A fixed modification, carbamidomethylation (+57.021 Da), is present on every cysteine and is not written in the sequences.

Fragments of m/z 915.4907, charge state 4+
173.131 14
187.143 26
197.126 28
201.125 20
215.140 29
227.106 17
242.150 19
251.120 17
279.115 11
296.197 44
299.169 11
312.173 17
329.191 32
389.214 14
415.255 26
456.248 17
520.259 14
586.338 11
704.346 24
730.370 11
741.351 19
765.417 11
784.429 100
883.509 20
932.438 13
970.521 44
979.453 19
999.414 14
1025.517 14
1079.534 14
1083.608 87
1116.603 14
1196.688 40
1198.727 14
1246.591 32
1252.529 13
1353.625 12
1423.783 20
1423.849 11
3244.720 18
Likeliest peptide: ITVTPEEEQNLNHYVQVLQNLILSVPTKEPGR (90%)
PTMs: none | Mass error: -0.8 ppm | Share of listed intensity explained: 63% | Bonds covered: 10 of 31 | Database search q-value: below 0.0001 | Precursor neutral mass: 3657.934 Da
Peak labels: 784.429 [y7] | 1083.608 [y10] | 970.521 [y9] | 296.197 [b3-H2O] | 1196.688 [y11] | 329.191 [y3] | 215.140 [b2] | 197.126 [b2-H2O] | 415.255 [b4] | 187.143 [a2] | 201.125 [internal-TV] | 883.509 [y8] | 242.150 [internal-LQ] | 3244.720 [y28] | 312.173 [y3-NH3] | 456.248 [internal-PTKE] | 586.338 [y5] | 1423.849 [y13]

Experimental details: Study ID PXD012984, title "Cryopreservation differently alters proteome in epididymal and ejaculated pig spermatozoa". The material is from Sus scrofa domesticus. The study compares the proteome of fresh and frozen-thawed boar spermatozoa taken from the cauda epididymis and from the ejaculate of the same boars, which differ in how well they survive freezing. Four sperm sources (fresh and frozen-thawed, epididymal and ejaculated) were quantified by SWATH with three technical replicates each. The sample: material: spermatozoa. Protease for the digest: trypsin. Acquired on TripleTOF 5600.